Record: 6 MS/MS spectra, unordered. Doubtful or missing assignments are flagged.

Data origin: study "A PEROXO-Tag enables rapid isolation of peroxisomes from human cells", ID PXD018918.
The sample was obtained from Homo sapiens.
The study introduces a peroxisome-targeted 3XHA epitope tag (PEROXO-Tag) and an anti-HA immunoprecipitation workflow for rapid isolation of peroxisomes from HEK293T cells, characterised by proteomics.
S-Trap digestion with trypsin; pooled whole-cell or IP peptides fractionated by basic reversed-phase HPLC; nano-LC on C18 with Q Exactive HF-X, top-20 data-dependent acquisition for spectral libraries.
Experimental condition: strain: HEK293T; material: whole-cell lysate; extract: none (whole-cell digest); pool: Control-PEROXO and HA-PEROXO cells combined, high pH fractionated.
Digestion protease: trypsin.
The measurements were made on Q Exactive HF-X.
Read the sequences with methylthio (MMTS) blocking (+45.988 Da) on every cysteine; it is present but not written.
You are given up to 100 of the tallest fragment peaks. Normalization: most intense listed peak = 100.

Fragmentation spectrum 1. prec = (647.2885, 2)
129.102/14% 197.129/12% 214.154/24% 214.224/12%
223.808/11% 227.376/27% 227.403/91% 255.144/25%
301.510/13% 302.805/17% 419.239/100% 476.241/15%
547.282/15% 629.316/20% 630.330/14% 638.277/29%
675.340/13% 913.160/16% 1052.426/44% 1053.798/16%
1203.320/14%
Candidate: QLCGGNQAATER 90%
Fragment matches:
y10 1052.43
p-H2O^2+ 638.28
a2 214.15
y5 547.28
y4 476.24
y6 675.34

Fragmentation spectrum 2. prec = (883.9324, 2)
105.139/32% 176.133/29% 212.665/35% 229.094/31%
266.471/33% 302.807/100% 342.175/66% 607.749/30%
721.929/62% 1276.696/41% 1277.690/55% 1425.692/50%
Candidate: NNLCPSGSNIISNLFK 60%
Fragment matches:
b3 342.18
y12 iso1 1277.69
y13 1425.69
y12 1276.70
b2 229.09

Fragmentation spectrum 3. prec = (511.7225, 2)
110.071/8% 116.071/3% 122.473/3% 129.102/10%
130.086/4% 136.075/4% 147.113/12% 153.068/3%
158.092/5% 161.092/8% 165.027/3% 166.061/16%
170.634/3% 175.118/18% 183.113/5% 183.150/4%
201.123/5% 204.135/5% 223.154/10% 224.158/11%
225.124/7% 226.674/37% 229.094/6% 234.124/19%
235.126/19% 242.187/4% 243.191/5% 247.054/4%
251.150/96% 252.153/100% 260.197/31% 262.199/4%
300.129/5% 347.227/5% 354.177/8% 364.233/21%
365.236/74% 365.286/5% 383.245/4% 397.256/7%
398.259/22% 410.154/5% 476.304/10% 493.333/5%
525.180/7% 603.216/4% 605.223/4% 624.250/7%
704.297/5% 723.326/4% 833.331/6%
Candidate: GGNAVVDGCGK 90%
Fragment matches:
y1 147.11
y1-H2O 129.10
y6 624.25
y5 525.18
b3 229.09
b4 300.13
y2 204.14
y4 410.15
y1-NH3 130.09
y7 723.33

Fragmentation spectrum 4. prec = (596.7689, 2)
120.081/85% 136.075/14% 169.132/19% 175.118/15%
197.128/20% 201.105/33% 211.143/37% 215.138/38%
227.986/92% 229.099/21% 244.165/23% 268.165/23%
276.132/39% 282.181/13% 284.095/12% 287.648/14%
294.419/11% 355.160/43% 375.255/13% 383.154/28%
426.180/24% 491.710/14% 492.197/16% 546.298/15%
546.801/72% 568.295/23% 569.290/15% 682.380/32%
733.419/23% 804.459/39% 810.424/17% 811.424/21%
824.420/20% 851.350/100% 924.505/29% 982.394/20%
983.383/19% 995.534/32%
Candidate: IPMPDFCAPR 90%
Fragment matches:
y7 851.35
imm F 120.08
b2 211.14
y7^2+ 426.18
y8 982.39
y4 492.20
y1 175.12

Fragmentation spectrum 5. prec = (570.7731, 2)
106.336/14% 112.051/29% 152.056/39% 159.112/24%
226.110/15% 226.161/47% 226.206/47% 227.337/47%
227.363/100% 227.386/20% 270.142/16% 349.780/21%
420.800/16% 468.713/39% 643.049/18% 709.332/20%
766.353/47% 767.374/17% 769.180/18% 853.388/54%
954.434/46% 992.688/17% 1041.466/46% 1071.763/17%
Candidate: VSTSGSSVDSSK 90%
Fragment matches:
y9 853.39
y8 766.35
y10 954.43
y11 1041.47
y10-H2O^2+ 468.71
a2 159.11
y7 709.33
b3-H2O 270.14

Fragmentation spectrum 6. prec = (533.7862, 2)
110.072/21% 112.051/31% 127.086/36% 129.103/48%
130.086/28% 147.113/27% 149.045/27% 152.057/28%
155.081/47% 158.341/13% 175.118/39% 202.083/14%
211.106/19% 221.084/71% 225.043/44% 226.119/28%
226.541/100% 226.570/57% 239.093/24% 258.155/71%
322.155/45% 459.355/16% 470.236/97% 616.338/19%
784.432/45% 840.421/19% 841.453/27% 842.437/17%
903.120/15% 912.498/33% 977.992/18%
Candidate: GPAGPAAQQAAK 90%
Fragment matches:
y1-H2O 129.10
b2 155.08
y8 784.43
a2 127.09
y10 912.50
y1-NH3 130.09
b3 226.12
y9 841.45
y1 147.11
y6 616.34